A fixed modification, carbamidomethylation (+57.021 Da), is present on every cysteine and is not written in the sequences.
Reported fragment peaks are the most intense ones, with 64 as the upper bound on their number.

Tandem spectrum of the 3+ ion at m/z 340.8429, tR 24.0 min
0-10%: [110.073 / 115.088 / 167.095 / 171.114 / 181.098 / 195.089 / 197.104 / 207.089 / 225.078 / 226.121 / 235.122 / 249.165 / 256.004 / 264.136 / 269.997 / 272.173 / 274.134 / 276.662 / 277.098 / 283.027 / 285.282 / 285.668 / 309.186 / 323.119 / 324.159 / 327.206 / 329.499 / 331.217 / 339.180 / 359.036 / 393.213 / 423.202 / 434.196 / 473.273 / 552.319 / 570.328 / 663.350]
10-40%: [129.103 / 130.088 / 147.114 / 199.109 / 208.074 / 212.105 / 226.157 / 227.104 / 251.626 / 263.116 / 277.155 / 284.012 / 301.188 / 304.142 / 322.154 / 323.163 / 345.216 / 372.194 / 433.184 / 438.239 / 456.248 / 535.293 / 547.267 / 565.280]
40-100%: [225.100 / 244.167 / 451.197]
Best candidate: SHPEPQTPK
Est. probability: 99%
Runners-up: none in contention
Modified residues: none
Calculated monoisotopic mass: 1019.5036 Da
Explained intensity: 64%
Bonds covered: 7 of 8
Protein: Trans-Golgi network integral membrane protein 2 (TGOLN2, O43493)
Location: 56-64
Species: Homo sapiens
Fragment ions:
m/z 110.073: Imm-H
m/z 129.103: y1-H2O
m/z 130.088: y1-NH3
m/z 147.114: y1
m/z 171.114: internal TP-CO
m/z 181.098: internal TP-H2O
m/z 197.104: a2
m/z 199.109: internal TP
m/z 207.089: b2-H2O
m/z 225.100: b2
m/z 226.121: internal PQ
m/z 226.157: y2-H2O
m/z 227.104: internal PE
m/z 235.122: internal HP
m/z 244.167: y2
m/z 276.662: y5-H2O²⁺
m/z 277.155: y5-NH3²⁺
m/z 285.668: y5²⁺
m/z 304.142: b3-H2O
m/z 322.154: b3
m/z 324.159: internal PEP
m/z 327.206: y3-H2O
m/z 345.216: y3
m/z 423.202: a4
m/z 433.184: b4-H2O
m/z 451.197: b4
m/z 456.248: y4-NH3
m/z 473.273: y4
m/z 552.319: y5-H2O
m/z 570.328: y5

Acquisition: The sample under study is from Homo sapiens. The peptides result from digestion with trypsin. Fragmentation | HCD.